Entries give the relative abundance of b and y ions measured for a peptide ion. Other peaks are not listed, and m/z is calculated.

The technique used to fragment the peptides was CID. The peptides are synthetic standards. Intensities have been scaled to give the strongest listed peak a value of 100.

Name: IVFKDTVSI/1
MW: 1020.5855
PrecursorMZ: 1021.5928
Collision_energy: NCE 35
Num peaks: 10
360.228 1 b3
419.250 1 y4
488.323 3 b4
603.350 16 b5
662.372 7 y6
704.398 14 b6
803.466 100 b7
809.440 16 y7
890.498 26 b8
908.509 4 y8

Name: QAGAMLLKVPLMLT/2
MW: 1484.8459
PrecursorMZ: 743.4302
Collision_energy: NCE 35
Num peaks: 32
233.150 3 y2
257.124 1 b3
328.162 3 b4
364.190 3 y3
401.249 1 y7²⁺
407.236 1 b8²⁺
459.202 5 b5
477.274 1 y4
505.297 1 b10²⁺
514.333 1 y9²⁺
561.839 6 b11²⁺
572.286 14 b6
574.327 77 y5
615.372 3 y11²⁺
627.359 44 b12²⁺
673.395 15 y6
679.401 4 y13²⁺
683.901 100 b13²⁺
685.370 35 b7
801.490 31 y7
813.465 11 b8
912.534 65 b9
914.574 35 y8
1009.586 3 b10
1027.658 17 y9
1122.670 10 b11
1158.699 10 y10
1229.736 1 y11
1253.711 12 b12
1286.757 6 y12
1357.795 1 y13
1366.795 1 b13

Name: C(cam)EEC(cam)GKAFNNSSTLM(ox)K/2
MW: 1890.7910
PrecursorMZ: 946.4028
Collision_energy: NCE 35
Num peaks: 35
290.081 6 b2
294.148 12 y2
407.232 5 y3
419.123 17 b3
508.280 9 y4
579.154 16 b4
595.312 12 y5
636.175 8 b5
649.250 3 b11²⁺
657.330 6 y12²⁺
682.344 15 y6
737.345 31 y13²⁺
743.290 3 b13²⁺
764.270 32 b6
796.387 14 y7
799.832 6 b14²⁺
801.866 43 y14²⁺
835.307 31 b7
866.387 6 y15²⁺
873.350 10 b15²⁺
910.430 48 y8
982.376 28 b8
1057.498 60 y9
1096.419 14 b9
1128.535 100 y10
1210.462 10 b10
1256.630 11 y11
1297.494 14 b11
1313.652 26 y12
1384.526 10 b12
1473.682 16 y13
1485.573 9 b13
1598.657 18 b14
1602.725 3 y14
1745.693 2 b15

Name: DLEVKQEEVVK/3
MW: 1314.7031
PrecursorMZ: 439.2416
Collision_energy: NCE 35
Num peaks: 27
147.113 2 y1
173.128 1 y3²⁺
229.118 19 b2
237.650 1 y4²⁺
246.181 2 y2
293.166 1 b5²⁺
302.171 1 y5²⁺
345.250 4 y3
357.195 2 b6²⁺
358.161 6 b3
366.200 3 y6²⁺
430.248 30 y7²⁺
457.229 2 b4
474.292 3 y4
479.782 31 y8²⁺
486.238 1 b8²⁺
535.772 17 b9²⁺
544.303 100 y9²⁺
585.306 2 b10²⁺
585.324 2 b5
600.845 1 y10²⁺
603.335 3 y5
713.383 1 b6
731.393 3 y6
842.425 1 b7
859.488 1 y7
1070.536 1 b9

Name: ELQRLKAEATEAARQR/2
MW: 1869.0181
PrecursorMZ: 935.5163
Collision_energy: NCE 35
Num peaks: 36
303.178 9 y2
371.193 1 b3
459.279 3 y3
516.265 1 y9²⁺
520.298 1 b9²⁺
527.294 16 b4
530.316 3 y4
551.784 1 y10²⁺
570.822 1 b10²⁺
601.353 45 y5
635.344 1 b11²⁺
640.378 10 b5
672.373 13 y12²⁺
706.381 2 b13²⁺
730.395 8 y6
750.424 17 y13²⁺
768.473 19 b6
784.431 100 b14²⁺
814.453 21 y14²⁺
831.443 17 y7
839.510 49 b7
870.995 77 y15²⁺
902.480 49 y8
968.552 83 b8
1031.523 6 y9
1039.589 10 b9
1102.560 8 y10
1140.637 6 b10
1230.655 8 y11
1269.680 70 b11
1340.717 9 b12
1343.739 15 y12
1411.754 6 b13
1499.840 28 y13
1567.855 10 b14
1695.914 13 b15